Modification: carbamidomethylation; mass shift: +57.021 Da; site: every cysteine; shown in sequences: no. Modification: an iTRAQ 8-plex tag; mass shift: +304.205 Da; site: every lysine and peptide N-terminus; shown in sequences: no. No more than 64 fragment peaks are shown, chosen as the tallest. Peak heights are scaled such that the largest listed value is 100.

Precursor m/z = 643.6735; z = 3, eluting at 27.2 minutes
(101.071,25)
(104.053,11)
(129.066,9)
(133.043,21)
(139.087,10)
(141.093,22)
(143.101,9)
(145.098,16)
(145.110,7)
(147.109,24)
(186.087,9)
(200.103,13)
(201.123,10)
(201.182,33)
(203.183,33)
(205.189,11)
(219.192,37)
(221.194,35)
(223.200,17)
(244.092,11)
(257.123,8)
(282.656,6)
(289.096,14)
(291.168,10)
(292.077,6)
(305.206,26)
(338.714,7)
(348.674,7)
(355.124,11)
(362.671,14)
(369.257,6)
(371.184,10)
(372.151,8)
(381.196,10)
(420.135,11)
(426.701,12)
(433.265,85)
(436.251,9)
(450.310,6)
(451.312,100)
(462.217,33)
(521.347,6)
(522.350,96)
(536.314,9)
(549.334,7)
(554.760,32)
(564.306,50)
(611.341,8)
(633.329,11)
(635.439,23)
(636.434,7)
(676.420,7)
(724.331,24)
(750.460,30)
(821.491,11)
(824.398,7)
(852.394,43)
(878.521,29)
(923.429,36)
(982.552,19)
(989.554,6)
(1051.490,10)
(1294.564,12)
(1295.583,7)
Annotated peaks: y(1)+ at 451.31, y(2)+ at 522.35, y(3)+ at 635.44, y(4)+ at 750.46, y(5)+ at 821.49, y(6)+ at 878.52, b(1)+ at 433.27, b(2)+ at 564.31, b(3)+ at 724.33, b(4)+ at 852.39, b(5)+ at 923.43, b(6)+ at 1051.49, b(9)+ at 1294.56, y(7)-NH3+ at 989.55, a(2)+ at 536.31, a(4)+ at 824.40, int(GA) at 129.07, int(QG) at 186.09, int(QA) at 200.10, int(GAD) at 244.09, int(AQG) at 257.12, int(CQ) at 289.10, int(MC) at 292.08, int(QGAD) at 372.15, int(MCQ) at 420.14, imm. Q at 101.07, imm. M at 104.05, imm. C(cam) at 133.04
Interpretation: QMCQAQGADLAK - almost certain
Mods: only the fixed ones
Precursor error: -4.3 ppm
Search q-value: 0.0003
From protein: C-type lectin-1 (E9LXE6)
Organism: Penaeus vannamei
Stretches of unproven order: none

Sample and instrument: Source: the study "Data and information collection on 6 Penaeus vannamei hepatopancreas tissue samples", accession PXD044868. This sample is of Penaeus vannamei origin. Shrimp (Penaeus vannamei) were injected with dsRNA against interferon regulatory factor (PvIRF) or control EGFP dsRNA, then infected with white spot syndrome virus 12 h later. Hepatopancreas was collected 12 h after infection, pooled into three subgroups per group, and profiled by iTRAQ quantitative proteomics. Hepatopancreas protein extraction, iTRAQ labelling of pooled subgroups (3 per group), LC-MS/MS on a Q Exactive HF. Digestion protease: trypsin. Data acquired on Q Exactive HF.